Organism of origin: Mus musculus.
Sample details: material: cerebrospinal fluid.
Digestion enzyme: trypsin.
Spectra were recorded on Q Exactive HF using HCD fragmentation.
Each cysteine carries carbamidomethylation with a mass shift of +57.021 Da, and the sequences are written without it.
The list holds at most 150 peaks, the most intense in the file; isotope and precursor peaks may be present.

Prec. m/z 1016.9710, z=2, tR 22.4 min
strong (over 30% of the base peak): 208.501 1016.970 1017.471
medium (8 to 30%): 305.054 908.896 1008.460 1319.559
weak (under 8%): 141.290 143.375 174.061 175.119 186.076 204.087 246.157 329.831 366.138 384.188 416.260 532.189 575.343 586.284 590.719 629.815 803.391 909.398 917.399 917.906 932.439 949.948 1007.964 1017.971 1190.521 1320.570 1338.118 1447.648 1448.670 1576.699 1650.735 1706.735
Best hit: AKQEEKEEEEEEEAVAR (very strong, 99%)
PTMs: none
Chemical formula: C82H133N23O37
Calculated mass: 2031.9233 Da
Explained intensity: 66%
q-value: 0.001
Observed mass: 2031.927 Da
Ions assigned:
175.12 y1 +R
246.16 y2 +A
416.26 y4 +AV
803.39 y7 +EEE
932.44 y8 +E
1190.52 y10 +EE
1319.56 y11 +E
1447.65 y12 +K
1576.70 y13 +E
917.40 y15 2+ +QE
586.28 b5
908.90 y15-NH3 2+
1007.96 prec-H2O 2+
1008.46 prec-NH3 2+
1016.97 prec 2+
909.40 y15-NH3 2+ M+1
917.91 y15 2+ M+1
1017.47 prec 2+ M+1
1017.97 prec 2+ M+2
1320.57 y11 M+1